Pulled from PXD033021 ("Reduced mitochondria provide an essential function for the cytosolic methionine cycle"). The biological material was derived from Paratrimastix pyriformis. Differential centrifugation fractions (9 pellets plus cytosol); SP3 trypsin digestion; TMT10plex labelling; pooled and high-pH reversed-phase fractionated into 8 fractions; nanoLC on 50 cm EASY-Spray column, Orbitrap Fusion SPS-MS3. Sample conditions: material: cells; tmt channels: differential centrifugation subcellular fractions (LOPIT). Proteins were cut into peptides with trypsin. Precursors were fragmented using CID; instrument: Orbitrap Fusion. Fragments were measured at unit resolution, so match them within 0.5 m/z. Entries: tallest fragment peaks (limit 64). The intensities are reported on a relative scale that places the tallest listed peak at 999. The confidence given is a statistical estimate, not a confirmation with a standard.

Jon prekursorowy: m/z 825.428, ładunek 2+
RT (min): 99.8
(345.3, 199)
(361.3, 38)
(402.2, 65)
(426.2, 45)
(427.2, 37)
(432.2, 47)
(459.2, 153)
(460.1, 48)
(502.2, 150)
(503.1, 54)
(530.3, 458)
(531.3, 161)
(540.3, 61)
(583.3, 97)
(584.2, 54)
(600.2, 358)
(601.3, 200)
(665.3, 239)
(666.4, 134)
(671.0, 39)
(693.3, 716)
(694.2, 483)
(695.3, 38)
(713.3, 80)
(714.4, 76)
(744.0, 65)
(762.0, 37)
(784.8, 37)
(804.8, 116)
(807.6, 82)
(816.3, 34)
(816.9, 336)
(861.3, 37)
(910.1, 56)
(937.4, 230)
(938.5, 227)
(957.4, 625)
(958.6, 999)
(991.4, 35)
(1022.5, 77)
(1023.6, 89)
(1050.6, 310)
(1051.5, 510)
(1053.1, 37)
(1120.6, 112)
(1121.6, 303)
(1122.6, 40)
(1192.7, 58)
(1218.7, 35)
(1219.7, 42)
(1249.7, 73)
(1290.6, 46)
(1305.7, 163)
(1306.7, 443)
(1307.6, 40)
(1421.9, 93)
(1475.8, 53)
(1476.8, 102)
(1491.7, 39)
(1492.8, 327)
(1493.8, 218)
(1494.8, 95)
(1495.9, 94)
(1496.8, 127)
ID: (tmt)-DGGAYPFLPAAGER (0.99)
Modifications: a TMT 6/10/11-plex tag on the N-terminus
Formula: C72[13C]4H113N18[15N]O22
Theoretical neutral mass: 1648.8412 Da
Matched intensity: 42%
Cleavages seen: 10 of 13
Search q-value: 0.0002
Precursor neutral mass: 1648.841 Da
Residues whose order the peaks leave open: P6-F7, P9-A10, G12-E13
Peak annotations: 345.3 [b1], 361.3 [y3], 402.2 [b2], 432.2 [y4], 459.2 [b3], 460.1 [b3 isotope], 502.2 [a4], 530.3 [b4], 531.3 [b4 isotope], 583.3 [y6-NH3], 600.2 [y6], 665.3 [a5], 693.3 [b5], 713.3 [y7], 816.3 [prec-H2O++], 937.4 [b7], 957.4 [y9], 1022.5 [a8], 1050.6 [b8], 1120.6 [y10], 1218.7 [b10], 1305.7 [y13], 1475.8 [b13]